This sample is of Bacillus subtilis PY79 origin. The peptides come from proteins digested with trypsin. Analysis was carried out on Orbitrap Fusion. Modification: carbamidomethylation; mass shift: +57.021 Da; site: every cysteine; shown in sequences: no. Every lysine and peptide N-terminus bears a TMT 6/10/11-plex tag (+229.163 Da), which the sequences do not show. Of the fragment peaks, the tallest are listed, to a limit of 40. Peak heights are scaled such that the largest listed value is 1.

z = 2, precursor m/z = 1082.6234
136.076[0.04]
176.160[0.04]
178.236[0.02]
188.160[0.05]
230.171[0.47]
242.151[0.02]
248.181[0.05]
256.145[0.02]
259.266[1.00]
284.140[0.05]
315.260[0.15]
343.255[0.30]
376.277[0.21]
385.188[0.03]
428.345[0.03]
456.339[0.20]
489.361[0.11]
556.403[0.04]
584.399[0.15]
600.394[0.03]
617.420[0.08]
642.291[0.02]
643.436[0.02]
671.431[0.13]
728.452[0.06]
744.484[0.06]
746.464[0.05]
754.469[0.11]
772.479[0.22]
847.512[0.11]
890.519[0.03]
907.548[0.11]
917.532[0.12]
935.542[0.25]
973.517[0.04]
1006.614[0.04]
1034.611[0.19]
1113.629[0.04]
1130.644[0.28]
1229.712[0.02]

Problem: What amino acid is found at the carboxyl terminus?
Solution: Residue: lysine (K).

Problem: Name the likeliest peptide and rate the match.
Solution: LLQSTYVPWTEQLK (confidence 0.99)

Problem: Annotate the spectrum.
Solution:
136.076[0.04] imm Y
176.160[0.04] ?
178.236[0.02] ?
188.160[0.05] ?
230.171[0.47] cleaved tag
242.151[0.02] internal LQ
248.181[0.05] ?
256.145[0.02] internal PW-CO
259.266[1.00] ?
284.140[0.05] internal PW
315.260[0.15] a1
343.255[0.30] b1
376.277[0.21] y1
385.188[0.03] internal PWT
428.345[0.03] a2
456.339[0.20] b2
489.361[0.11] y2
556.403[0.04] a3
584.399[0.15] b3
600.394[0.03] y3-NH3
617.420[0.08] y3
642.291[0.02] internal PWTEQ
643.436[0.02] a4
671.431[0.13] b4
728.452[0.06] y4-H2O
744.484[0.06] a5
746.464[0.05] y4
754.469[0.11] b5-H2O
772.479[0.22] b5
847.512[0.11] y5
890.519[0.03] ?
907.548[0.11] a6
917.532[0.12] b6-H2O
935.542[0.25] b6
973.517[0.04] ?
1006.614[0.04] a7
1034.611[0.19] b7
1113.629[0.04] ?
1130.644[0.28] y7
1229.712[0.02] y8

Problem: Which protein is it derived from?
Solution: Spore coat protein I (cotI, O34656), residues 217 to 230.

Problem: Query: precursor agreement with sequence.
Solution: Calculated m/z 1082.6245 implies an error of -1.1 ppm.

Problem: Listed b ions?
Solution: b1, b2, b3, b4, b5, b6 and b7.

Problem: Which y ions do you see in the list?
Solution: y1, y2, y3, y4, y5, y7 and y8.